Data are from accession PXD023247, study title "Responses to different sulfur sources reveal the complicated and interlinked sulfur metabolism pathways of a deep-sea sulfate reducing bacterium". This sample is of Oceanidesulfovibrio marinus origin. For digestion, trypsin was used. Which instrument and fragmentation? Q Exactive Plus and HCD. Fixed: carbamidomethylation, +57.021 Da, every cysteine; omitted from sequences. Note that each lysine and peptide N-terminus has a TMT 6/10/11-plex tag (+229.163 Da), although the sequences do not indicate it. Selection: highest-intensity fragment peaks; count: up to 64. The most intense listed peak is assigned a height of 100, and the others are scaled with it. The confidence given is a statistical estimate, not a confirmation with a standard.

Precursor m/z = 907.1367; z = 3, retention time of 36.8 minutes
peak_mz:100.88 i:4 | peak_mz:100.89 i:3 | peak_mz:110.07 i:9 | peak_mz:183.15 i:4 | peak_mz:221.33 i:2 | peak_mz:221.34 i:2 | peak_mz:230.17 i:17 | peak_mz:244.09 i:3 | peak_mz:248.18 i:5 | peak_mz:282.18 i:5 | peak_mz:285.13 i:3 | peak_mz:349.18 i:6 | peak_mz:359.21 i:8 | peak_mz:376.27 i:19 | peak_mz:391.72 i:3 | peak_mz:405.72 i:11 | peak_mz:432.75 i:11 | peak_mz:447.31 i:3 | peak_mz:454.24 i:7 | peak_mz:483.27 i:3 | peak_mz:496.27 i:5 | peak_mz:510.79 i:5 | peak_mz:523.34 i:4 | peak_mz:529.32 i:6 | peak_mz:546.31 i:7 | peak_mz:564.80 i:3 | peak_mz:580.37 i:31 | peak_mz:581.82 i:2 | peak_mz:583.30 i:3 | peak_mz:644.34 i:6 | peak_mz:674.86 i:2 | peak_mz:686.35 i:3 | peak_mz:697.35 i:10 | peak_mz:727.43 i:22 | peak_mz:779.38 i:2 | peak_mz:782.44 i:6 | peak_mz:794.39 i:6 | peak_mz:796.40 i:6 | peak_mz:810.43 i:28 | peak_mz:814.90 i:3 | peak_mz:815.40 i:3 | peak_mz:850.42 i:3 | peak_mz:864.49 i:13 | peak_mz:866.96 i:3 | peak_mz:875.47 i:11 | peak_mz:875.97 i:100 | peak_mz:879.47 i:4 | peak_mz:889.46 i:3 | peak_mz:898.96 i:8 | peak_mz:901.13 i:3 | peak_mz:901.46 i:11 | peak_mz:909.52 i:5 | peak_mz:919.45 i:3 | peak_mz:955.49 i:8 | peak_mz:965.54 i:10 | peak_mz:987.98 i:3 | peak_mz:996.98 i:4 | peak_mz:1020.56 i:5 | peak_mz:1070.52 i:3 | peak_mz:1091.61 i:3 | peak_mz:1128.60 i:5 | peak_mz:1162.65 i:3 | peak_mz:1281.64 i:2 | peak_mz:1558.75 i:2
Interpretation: EHSNIPIAAGENEYTHFGFK (confidence 99%)
Precursor error: +2.8 ppm | Share of listed intensity explained: 63% | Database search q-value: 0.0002 | Order not shown by the fragments: G10-E11, N12-E13
Assigned peaks: immonium H = 110.07, tag ion = 230.17, int EN = 244.09, int PIA = 282.18, int HF = 285.13, b4++ = 349.18, b1+ = 359.21, y1+ = 376.27, b5++ = 405.72, y5++ = 432.75, b6++ = 454.24, y6++ = 483.27, b2+ = 496.27, b7++ = 510.79, y2+ = 523.34, b8++ = 546.31, y7++ = 564.80, y3+ = 580.37, b9++ = 581.82, b3+ = 583.30, b11++ = 674.86, y9++ = 686.35, b4+ = 697.35, y4+ = 727.43, y11++ = 779.38, b13++ = 796.40, b5+ = 810.43, y12++ = 814.90, y12++ M+1 = 815.40, y13++ = 850.42, y5+ = 864.49, precursor-H2O+++ = 901.13, precursor-NH3+++ = 901.46, b15-H2O++ = 919.45, y15++ = 955.49, y6+ = 965.54, b16-H2O++ = 987.98, b16++ = 996.98, b7+ = 1020.56, b17++ = 1070.52, b8+ = 1091.61, y7+ = 1128.60, b9+ = 1162.65